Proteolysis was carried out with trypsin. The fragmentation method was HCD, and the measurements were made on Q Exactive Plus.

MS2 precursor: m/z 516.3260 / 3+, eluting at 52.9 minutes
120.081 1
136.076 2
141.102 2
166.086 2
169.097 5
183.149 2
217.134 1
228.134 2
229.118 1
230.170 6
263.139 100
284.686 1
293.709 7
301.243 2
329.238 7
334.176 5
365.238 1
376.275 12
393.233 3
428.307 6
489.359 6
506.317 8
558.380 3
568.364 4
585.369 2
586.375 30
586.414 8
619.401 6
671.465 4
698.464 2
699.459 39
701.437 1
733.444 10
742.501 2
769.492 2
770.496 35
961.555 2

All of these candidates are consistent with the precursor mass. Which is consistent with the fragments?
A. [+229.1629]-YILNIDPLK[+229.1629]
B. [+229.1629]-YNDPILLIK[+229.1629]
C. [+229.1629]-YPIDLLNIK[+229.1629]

A.

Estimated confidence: 0.99
Annotated peaks: y_1 at 376.275, y_2 at 489.359, y_3 at 586.414, y_3^2 at 293.709, y_4 at 701.437, b_1 at 393.233, b_2 at 506.317, b_3 at 619.401, b_4 at 733.444, b_6 at 961.555, a_1 at 365.238, imm. Y at 136.076, whole tag at 230.170